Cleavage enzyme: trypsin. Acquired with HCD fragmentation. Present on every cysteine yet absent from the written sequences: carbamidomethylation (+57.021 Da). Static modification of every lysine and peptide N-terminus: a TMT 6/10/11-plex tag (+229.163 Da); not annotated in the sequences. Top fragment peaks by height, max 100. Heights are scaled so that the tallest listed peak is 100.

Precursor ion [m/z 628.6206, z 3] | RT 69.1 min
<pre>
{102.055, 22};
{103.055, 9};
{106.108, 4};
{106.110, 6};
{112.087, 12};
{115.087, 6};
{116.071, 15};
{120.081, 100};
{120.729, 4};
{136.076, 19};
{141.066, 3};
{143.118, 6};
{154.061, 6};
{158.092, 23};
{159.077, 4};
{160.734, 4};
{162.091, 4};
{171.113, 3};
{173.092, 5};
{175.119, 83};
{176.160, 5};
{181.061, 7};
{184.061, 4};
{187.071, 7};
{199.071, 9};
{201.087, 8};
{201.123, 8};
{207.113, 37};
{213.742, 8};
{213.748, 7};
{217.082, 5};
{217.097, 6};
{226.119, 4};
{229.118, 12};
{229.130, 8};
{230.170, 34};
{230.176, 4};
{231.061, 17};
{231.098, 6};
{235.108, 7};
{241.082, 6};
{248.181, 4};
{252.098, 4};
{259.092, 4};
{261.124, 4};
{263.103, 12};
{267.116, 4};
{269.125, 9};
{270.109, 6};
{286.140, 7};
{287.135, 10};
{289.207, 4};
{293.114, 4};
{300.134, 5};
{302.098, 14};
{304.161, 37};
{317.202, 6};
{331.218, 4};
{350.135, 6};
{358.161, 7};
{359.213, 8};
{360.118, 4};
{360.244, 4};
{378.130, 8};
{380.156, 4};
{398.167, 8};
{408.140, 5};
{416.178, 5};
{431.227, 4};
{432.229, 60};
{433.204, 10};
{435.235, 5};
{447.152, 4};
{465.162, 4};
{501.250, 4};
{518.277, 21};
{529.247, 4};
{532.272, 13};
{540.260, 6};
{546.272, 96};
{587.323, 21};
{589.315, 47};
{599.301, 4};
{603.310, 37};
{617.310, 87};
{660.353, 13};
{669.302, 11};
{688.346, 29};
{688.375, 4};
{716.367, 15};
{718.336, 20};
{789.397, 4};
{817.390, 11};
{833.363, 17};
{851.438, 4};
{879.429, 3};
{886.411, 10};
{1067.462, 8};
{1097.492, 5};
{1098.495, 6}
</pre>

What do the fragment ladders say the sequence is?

The neutral mass calculated from the precursor m/z 628.6206 and charge 3+ is 1882.840 Da.

y ladder, read from the C-terminal end, beginning with water plus a proton (19.018):
y1 175.119: +156.101 = R
y2 304.161: +129.042 = E
y3 433.204: +129.043 = E
y4 532.272: +99.068 = V
y5 603.310: +71.038 = A
y6 718.336: +115.026 = D
y7 833.363: +115.027 = D
y9 1067.462: +234.099 = possibly A + Y, or F + S, or H + P
How far from the last y ion to MH+? 816.39 = a gap, left open

From the N-terminus, the b series, with one proton (1.007) as its origin:
b1 317.202: +316.195 = S with the terminal +229.16
b2 432.229: +115.027 = D
b3 546.272: +114.043 = N
b4 617.310: +71.038 = A
b5 688.346: +71.036 = A
b6 817.390: +129.044 = E

From these steps alone: SDNAAE<gap 234.099>DDAVEER.

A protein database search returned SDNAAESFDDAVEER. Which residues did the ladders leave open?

Gap 234.099 -> SF (234.100)
Whole peptide: calculated 1882.838 Da, measured 1882.840.

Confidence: high
Peak assignments: y1+ = 175.119, y2+ = 304.161, y3+ = 433.204, y4+ = 532.272, y5+ = 603.310, y6+ = 718.336, y7+ = 833.363, y9+ = 1067.462, b1+ = 317.202, b2+ = 432.229, b3+ = 546.272, b4+ = 617.310, b5+ = 688.346, b6+ = 817.390, y1-NH3+ = 158.092, y2-NH3+ = 287.135, y3-NH3+ = 416.178, b3-NH3+ = 529.247, b4-H2O+ = 599.301, b7-H2O+ = 886.411, a1+ = 289.207, a3+ = 518.277, a4+ = 589.315, a5+ = 660.353, a6+ = 789.397, AV-CO internal = 143.118, DA-CO internal = 159.077, AV internal = 171.113, AE-CO internal = 173.092, DA internal = 187.071, ES-H2O internal = 199.071, AE internal = 201.087, VE-CO internal = 201.123, SF-CO internal = 207.113, ES internal = 217.082, SF-H2O internal = 217.097, VE internal = 229.118, DD internal = 231.061, EE-CO internal = 231.098, SF internal = 235.108, EE-H2O internal = 241.082, EE internal = 259.092, FD internal = 263.103, DAV internal = 286.140, DDA internal = 302.098, SFD internal = 350.135, VEE internal = 358.161, FDD internal = 378.130, SFDD internal = 465.162, immonium E = 102.055, immonium R-NH3 = 112.087, immonium F = 120.081, whole tag = 230.170